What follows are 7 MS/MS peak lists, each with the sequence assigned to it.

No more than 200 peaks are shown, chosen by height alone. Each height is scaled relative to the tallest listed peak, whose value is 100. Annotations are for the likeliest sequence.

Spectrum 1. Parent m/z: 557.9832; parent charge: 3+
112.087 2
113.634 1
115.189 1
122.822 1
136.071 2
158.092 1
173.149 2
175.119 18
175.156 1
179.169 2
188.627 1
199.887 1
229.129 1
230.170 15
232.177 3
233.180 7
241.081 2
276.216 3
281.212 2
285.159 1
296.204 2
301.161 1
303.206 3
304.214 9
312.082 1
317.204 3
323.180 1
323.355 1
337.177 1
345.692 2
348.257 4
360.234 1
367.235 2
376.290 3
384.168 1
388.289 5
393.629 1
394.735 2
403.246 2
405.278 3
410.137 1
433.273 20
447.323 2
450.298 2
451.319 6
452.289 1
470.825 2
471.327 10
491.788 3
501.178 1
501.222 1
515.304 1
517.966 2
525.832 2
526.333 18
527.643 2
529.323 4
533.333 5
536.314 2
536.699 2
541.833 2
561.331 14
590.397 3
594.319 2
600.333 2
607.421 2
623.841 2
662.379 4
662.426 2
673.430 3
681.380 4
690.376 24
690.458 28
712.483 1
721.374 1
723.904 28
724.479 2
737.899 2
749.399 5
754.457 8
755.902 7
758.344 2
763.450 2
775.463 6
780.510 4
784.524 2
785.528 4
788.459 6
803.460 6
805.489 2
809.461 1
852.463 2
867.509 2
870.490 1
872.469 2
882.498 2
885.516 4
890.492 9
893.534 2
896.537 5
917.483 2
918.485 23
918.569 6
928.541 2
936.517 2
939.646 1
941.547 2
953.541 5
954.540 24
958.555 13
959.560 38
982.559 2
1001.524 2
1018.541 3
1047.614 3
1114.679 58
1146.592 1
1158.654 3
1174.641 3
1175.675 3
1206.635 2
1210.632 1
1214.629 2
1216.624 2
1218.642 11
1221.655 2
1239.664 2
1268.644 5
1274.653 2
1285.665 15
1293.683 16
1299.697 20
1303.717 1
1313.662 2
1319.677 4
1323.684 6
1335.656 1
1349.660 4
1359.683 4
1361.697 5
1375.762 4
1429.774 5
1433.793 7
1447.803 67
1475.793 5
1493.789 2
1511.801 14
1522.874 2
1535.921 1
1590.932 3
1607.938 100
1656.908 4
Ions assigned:
| m/z | ion |
|---|---|
| 112.087 | imm. R-NH3 |
| 158.092 | y1-NH3 |
| 175.119 | y1 |
| 304.214 | y2(2+) |
| 405.278 | a1 |
| 433.273 | b1 |
| 491.788 | y5(2+) |
| 533.333 | a2 |
| 561.331 | b2 |
| 590.397 | y2-NH3 |
| 607.421 | y2 |
| 662.379 | a3 |
| 690.376 | b3 |
| 690.458 | y3-CH4SO |
| 754.457 | y3 |
| 775.463 | a4 |
| 803.460 | b4 |
| 805.489 | y4-CH4SO |
| 852.463 | y4-NH3 |
| 890.492 | a5 |
| 918.485 | b5 |
| 918.569 | y5-CH4SO |
| 982.559 | y5 |
| 1001.524 | b6-CH4SO |
| 1047.614 | y6-CH4SO |
| 1175.675 | y7-CH4SO |
| 1221.655 | y7-H2O |
| 1239.664 | y7 |
What it could be:
  (tmtpro)-QQEIDM(ox)K(tmtpro)R, confident, 99%
Chemical formula: C58[13C]14H124N16[15N]4O22S | Monoisotopic mass: 1670.9271 Da | From protein: Unconventional myosin-VI (Myo6, Q64331) | Position in protein: 1136-1143 | Species: Mus musculus

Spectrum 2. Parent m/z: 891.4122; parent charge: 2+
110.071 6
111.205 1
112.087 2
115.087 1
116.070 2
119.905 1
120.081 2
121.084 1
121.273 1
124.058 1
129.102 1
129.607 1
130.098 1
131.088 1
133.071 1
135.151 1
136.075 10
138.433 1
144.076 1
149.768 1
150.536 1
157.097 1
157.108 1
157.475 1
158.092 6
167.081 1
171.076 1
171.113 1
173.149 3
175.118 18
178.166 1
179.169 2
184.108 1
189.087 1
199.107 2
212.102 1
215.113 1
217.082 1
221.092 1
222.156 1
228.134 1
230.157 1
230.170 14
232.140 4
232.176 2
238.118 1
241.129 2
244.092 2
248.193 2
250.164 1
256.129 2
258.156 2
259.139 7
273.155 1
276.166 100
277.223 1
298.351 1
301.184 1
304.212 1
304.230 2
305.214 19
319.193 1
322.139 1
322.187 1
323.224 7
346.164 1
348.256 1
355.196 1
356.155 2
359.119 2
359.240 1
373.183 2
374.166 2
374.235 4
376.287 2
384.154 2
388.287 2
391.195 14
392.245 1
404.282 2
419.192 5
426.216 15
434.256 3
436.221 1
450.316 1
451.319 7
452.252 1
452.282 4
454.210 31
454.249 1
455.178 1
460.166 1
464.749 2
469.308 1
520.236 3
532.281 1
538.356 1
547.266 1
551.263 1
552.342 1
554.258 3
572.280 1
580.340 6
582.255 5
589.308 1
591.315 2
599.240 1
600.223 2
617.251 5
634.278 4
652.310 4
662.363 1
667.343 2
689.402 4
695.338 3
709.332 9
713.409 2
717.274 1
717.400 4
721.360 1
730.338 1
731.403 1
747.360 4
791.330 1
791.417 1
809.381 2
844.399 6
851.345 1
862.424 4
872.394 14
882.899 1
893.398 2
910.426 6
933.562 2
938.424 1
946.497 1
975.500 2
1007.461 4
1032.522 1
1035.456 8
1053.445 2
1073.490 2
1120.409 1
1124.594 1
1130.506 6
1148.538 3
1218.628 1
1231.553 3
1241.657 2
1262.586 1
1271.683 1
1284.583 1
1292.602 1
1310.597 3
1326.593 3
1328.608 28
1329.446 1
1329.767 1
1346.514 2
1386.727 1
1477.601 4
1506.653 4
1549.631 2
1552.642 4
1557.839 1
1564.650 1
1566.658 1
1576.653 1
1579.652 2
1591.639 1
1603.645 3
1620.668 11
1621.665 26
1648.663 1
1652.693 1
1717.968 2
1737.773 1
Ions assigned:
| m/z | ion |
|---|---|
| 112.087 | imm. R-NH3 |
| 135.151 | reporter ion |
| 136.075 | imm. Y |
| 157.108 | y1-H2O |
| 158.092 | y1-NH3 |
| 171.113 | int. PT-CO |
| 175.118 | y1 |
| 189.087 | int. DT-CO |
| 199.107 | int. PT |
| 217.082 | int. DT |
| 221.092 | int. GY |
| 228.134 | int. LN |
| 238.118 | int. PTG-H2O |
| 244.092 | int. NE |
| 256.129 | int. PTG |
| 258.156 | y2-H2O |
| 259.139 | y2-NH3 |
| 276.166 | y2 |
| 305.214 | cleaved tag |
| 322.139 | int. TGY |
| 359.119 | int. NED |
| 373.183 | y3-H2O |
| 374.166 | y3-NH3 |
| 384.154 | int. GYY |
| 391.195 | y3 |
| 419.192 | int. PTGY |
| 426.216 | a1 |
| 454.210 | b1 |
| 460.166 | int. NEDT |
| 520.236 | y4 |
| 551.263 | b2 |
| 554.258 | int. YYLN |
| 582.255 | int. PTGYY |
| 617.251 | y5-NH3 |
| 634.278 | y5 |
| 652.310 | b3 |
| 695.338 | int. PTGYYL |
| 709.332 | b4 |
| 730.338 | y6-NH3 |
| 747.360 | y6 |
| 844.399 | a5 |
| 872.394 | b5 |
| 882.899 | precursor-NH3(2+) |
| 893.398 | y7-NH3 |
| 910.426 | y7 |
| 1007.461 | a6 |
| 1035.456 | b6 |
| 1073.490 | y8 |
| 1130.506 | y9 |
| 1148.538 | b7 |
| 1231.553 | y10 |
| 1262.586 | b8 |
| 1310.597 | y11-H2O |
| 1328.608 | y11 |
| 1506.653 | b10 |
What it could be:
  [+304.2071]-C[+45.9877]PTGYYLNEDTR, probable, 90%
From protein: Fibrillin-1 (Fbn1, Q61554) | Position in protein: 1635-1646 | Species: Mus musculus

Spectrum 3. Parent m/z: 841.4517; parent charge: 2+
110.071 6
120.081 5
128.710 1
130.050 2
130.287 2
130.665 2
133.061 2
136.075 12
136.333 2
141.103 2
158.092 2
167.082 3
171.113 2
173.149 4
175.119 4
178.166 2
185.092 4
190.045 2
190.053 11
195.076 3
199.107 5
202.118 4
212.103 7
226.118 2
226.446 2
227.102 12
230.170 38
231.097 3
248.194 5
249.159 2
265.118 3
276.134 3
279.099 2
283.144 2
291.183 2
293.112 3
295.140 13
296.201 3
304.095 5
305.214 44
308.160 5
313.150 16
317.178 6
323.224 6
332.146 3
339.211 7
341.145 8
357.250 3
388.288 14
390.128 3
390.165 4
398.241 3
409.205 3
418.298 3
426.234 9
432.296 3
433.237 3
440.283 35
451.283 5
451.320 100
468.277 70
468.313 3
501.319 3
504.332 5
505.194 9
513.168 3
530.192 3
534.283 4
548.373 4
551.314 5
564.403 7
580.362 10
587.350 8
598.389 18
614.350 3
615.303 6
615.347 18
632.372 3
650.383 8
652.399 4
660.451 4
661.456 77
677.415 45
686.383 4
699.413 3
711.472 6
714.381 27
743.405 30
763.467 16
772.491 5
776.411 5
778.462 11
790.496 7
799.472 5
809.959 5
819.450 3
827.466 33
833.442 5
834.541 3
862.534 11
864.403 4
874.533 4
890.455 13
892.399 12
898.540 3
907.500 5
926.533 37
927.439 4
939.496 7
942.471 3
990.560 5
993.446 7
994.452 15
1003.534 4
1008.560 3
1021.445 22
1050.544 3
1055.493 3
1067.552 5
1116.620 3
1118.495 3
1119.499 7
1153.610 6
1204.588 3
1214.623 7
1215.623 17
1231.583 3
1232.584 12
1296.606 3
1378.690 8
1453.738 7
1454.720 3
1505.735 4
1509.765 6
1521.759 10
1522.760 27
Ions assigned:
| m/z | ion |
|---|---|
| 120.081 | imm. F |
| 136.075 | imm. Y |
| 305.214 | cleaved tag |
| 440.283 | a1 |
| 451.320 | y1 |
| 468.277 | b1 |
| 534.283 | y6(2+) |
| 564.403 | y2 |
| 587.350 | a2 |
| 615.347 | b2 |
| 661.456 | y3 |
| 743.405 | b3 |
| 772.491 | y4-H2O |
| 790.496 | y4 |
| 864.403 | a4 |
| 892.399 | b4 |
| 939.496 | y5 |
| 993.446 | a5 |
| 1021.445 | b5 |
| 1067.552 | y6 |
| 1118.495 | b6 |
| 1214.623 | y7 |
| 1231.583 | b7 |
What it could be:
  [+304.2071]-YFQC[+45.9877]EPLK[+304.2071], probable, 90%
From protein: CAP-Gly domain-containing linker protein 1 (Clip1, Q922J3) | Position in protein: 108-115 | Species: Mus musculus

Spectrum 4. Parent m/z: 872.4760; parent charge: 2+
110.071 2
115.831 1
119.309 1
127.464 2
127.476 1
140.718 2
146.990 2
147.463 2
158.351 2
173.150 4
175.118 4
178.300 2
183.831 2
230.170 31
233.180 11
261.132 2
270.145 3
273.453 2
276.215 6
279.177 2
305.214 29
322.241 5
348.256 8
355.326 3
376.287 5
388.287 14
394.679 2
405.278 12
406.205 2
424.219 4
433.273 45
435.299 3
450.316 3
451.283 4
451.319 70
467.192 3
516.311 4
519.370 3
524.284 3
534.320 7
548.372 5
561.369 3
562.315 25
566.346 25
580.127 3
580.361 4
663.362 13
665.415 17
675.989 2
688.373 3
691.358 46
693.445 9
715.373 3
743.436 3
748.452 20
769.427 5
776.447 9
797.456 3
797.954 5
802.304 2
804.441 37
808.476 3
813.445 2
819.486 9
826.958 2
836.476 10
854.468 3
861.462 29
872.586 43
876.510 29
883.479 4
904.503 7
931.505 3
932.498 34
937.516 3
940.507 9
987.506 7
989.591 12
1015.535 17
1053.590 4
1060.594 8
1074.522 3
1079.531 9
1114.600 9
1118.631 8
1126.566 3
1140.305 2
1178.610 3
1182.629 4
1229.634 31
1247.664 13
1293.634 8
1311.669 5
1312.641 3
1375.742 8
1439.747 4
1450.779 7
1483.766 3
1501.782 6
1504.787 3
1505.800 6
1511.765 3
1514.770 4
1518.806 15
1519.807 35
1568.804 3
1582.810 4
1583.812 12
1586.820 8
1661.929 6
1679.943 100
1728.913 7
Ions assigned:
| m/z | ion |
|---|---|
| 305.214 | cleaved tag |
| 405.278 | a1 |
| 433.273 | b1 |
| 451.319 | y1 |
| 534.320 | a2 |
| 562.315 | b2 |
| 566.346 | y2 |
| 663.362 | a3 |
| 665.415 | y3 |
| 691.358 | b3 |
| 748.452 | y4-CH4SO |
| 776.447 | a4 |
| 804.441 | b4 |
| 819.486 | y5-CH4SO |
| 861.462 | b5 |
| 876.510 | y6-CH4SO |
| 883.479 | y5 |
| 904.503 | a6 |
| 932.498 | b6 |
| 940.507 | y6 |
| 989.591 | y7-CH4SO |
| 1015.535 | b7-CH4SO |
| 1053.590 | y7 |
| 1079.531 | b7 |
| 1114.600 | b8-CH4SO |
| 1118.631 | y8-CH4SO |
| 1178.610 | b8 |
| 1182.629 | y8 |
| 1229.634 | b9-CH4SO |
| 1293.634 | b9 |
| 1311.669 | y9 |
What it could be:
  (tmtpro)-QEELGAM(ox)VDK(tmtpro), confident, 99%
Chemical formula: C62[13C]14H128N14[15N]4O25S | Monoisotopic mass: 1742.9370 Da | From protein: Huntingtin-interacting protein 1-related protein (Hip1r, Q9JKY5) | Position in protein: 776-785 | Species: Mus musculus

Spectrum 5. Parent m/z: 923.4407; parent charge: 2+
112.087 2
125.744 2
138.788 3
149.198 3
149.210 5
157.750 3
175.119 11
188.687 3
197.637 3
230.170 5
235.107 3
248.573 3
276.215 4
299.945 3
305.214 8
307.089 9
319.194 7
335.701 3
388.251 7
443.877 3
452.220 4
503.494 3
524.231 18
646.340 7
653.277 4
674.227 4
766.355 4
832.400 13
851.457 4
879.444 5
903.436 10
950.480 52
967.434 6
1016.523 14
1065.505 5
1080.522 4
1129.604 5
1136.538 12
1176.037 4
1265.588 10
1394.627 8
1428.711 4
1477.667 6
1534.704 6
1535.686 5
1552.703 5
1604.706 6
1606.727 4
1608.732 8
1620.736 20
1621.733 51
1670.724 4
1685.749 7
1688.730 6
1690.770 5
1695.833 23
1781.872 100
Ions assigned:
| m/z | ion |
|---|---|
| 112.087 | imm. R-NH3 |
| 175.119 | y1 |
| 305.214 | cleaved tag |
| 307.089 | y2-NH3 |
| 524.231 | y4 |
| 646.340 | b3-CH4SO |
| 653.277 | y5 |
| 766.355 | y6 |
| 832.400 | b5-CH4SO |
| 879.444 | y7 |
| 903.436 | b6-CH4SO |
| 950.480 | y8 |
| 967.434 | b6 |
| 1016.523 | b7-CH4SO |
| 1065.505 | y9 |
| 1080.522 | b7 |
| 1129.604 | b8-CH4SO |
| 1136.538 | y10 |
| 1265.588 | y11 |
| 1394.627 | y12 |
What it could be:
  [+304.2071]-M[+15.9949]EEADALIESLC[+45.9877]R, probable, 90%
From protein: 26S proteasome non-ATPase regulatory subunit 1 (Psmd1, Q3TXS7) | Position in protein: 560-572 | Species: Mus musculus

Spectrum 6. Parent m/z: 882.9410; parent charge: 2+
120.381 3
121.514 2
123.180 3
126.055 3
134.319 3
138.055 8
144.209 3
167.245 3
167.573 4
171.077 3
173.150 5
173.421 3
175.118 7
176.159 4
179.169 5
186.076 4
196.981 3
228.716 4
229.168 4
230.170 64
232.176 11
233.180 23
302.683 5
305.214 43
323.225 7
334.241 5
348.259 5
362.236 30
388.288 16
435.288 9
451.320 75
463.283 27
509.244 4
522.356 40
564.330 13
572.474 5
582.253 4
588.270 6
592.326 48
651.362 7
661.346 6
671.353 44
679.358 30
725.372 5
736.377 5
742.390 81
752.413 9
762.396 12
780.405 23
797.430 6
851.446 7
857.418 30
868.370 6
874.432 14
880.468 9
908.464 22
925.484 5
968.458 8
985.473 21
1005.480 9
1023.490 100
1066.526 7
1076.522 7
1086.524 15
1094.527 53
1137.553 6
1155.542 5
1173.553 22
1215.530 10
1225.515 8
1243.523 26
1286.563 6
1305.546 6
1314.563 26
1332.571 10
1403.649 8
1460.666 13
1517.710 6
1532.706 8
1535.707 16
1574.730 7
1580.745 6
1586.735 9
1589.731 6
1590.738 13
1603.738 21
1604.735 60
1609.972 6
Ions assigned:
| m/z | ion |
|---|---|
| 305.214 | cleaved tag |
| 334.241 | a1 |
| 362.236 | b1 |
| 435.288 | a2 |
| 451.320 | y1 |
| 463.283 | b2 |
| 522.356 | y2 |
| 564.330 | a3 |
| 592.326 | b3 |
| 651.362 | a4 |
| 661.346 | b4-H2O |
| 671.353 | y3 |
| 679.358 | b4 |
| 742.390 | y4 |
| 752.413 | a5 |
| 762.396 | b5-H2O |
| 780.405 | b5 |
| 857.418 | y5 |
| 874.432 | precursor-NH3(2+) |
| 880.468 | a6 |
| 908.464 | b6 |
| 968.458 | y6-NH3 |
| 985.473 | y6 |
| 1005.480 | b7-H2O |
| 1023.490 | b7 |
| 1066.526 | a8 |
| 1076.522 | b8-H2O |
| 1086.524 | y7 |
| 1094.527 | b8 |
| 1155.542 | y8-H2O |
| 1173.553 | y8 |
| 1215.530 | a9 |
| 1225.515 | b9-H2O |
| 1243.523 | b9 |
| 1286.563 | a10 |
| 1314.563 | b10 |
| 1403.649 | y10 |
What it could be:
  [+304.2071]-GTESTQDAC[+45.9877]AK[+304.2071], probable, 90%

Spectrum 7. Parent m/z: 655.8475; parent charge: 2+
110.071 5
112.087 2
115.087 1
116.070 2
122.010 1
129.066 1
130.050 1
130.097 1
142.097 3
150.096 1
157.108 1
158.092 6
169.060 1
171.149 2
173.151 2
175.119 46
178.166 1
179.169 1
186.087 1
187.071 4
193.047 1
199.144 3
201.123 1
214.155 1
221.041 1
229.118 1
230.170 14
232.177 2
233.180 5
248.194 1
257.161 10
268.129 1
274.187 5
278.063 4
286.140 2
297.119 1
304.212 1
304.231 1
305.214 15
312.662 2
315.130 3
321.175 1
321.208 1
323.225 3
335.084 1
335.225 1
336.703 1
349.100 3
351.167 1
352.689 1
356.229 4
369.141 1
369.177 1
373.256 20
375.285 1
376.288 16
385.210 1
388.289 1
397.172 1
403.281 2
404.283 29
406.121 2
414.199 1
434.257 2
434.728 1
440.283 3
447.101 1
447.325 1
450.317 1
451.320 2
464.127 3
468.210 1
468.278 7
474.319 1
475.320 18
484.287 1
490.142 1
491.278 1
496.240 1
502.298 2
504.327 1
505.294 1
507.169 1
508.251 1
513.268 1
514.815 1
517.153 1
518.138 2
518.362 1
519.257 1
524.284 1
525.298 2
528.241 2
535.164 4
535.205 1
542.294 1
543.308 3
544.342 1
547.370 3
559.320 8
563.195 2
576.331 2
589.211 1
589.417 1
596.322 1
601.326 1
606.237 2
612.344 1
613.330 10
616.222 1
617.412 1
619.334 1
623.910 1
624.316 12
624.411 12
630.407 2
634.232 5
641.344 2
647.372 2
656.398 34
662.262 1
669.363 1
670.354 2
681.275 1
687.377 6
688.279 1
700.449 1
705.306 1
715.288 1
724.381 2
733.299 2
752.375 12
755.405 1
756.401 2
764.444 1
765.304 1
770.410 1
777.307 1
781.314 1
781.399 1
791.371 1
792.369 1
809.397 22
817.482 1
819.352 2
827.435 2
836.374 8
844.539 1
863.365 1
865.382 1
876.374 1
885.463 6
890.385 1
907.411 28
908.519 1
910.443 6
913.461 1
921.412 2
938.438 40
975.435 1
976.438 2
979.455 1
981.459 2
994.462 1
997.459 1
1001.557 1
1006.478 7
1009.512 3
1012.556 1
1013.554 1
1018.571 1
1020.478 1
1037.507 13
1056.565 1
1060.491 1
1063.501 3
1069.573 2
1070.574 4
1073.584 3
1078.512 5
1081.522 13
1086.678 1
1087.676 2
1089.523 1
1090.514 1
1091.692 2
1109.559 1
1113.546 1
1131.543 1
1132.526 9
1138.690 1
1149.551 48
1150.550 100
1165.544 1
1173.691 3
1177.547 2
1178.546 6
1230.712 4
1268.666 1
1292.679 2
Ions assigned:
| m/z | ion |
|---|---|
| 112.087 | imm. R-NH3 |
| 157.108 | y1-H2O |
| 158.092 | y1-NH3 |
| 169.060 | int. GE-H2O |
| 171.149 | int. VV-CO |
| 175.119 | y1 |
| 186.087 | int. QG |
| 187.071 | int. GE |
| 193.047 | int. AC[+45.9877]-CO |
| 199.144 | int. VV |
| 201.123 | int. EV-CO |
| 221.041 | int. AC[+45.9877] |
| 229.118 | int. EV |
| 257.161 | y2-NH3 |
| 268.129 | int. GEV-H2O |
| 274.187 | y2 |
| 278.063 | int. C[+45.9877]Q |
| 286.140 | int. GEV |
| 297.119 | int. QGE-H2O |
| 305.214 | cleaved tag |
| 315.130 | int. QGE |
| 335.084 | int. C[+45.9877]QG |
| 349.100 | int. AC[+45.9877]Q |
| 356.229 | y3-NH3 |
| 373.256 | y3 |
| 376.288 | a1 |
| 385.210 | int. GEVV |
| 404.283 | b1 |
| 406.121 | int. AC[+45.9877]QG |
| 414.199 | int. QGEV |
| 447.325 | a2 |
| 464.127 | int. C[+45.9877]QGE |
| 475.320 | b2 |
| 484.287 | y4-H2O |
| 502.298 | y4 |
| 542.294 | y5-NH3 |
| 559.320 | y5 |
| 596.322 | a3 |
| 624.316 | b3 |
| 669.363 | y6-H2O |
| 670.354 | y6-NH3 |
| 687.377 | y6 |
| 724.381 | a4 |
| 752.375 | b4 |
| 781.399 | a5 |
| 792.369 | b5-NH3 |
| 809.397 | b5 |
| 819.352 | y7-NH3 |
| 836.374 | y7 |
| 890.385 | y8-NH3 |
| 907.411 | y8 |
| 910.443 | a6 |
| 921.412 | b6-NH3 |
| 938.438 | b6 |
| 1009.512 | a7 |
| 1020.478 | b7-NH3 |
| 1037.507 | b7 |
What it could be:
  [+304.2071]-VAC[+45.9877]QGEVVR, probable, 90%
From protein: Bifunctional glutamate/proline--tRNA ligase (Eprs1, Q8CGC7) | Position in protein: 908-916 | Species: Mus musculus

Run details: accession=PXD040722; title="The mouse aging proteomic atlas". Organism: Mus musculus. Proteomic atlas of aging across eight mouse tissues (aorta, brain, heart, kidney, liver, lung, gastrocnemius muscle, abdominal skin) from male mice aged 6, 15, 24 and 30 months, with 4 biological replicates per age. Whole-tissue lysates and, for five tissues, a low-soluble protein-enriched fraction were analysed with TMT16plex labelling, so each multiplexed run combines all ages. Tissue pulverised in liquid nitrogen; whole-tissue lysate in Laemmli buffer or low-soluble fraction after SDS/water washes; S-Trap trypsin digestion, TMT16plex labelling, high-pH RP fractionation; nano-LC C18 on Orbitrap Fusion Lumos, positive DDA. Digestion of the proteins employed trypsin. MS instrument: Orbitrap Fusion Lumos.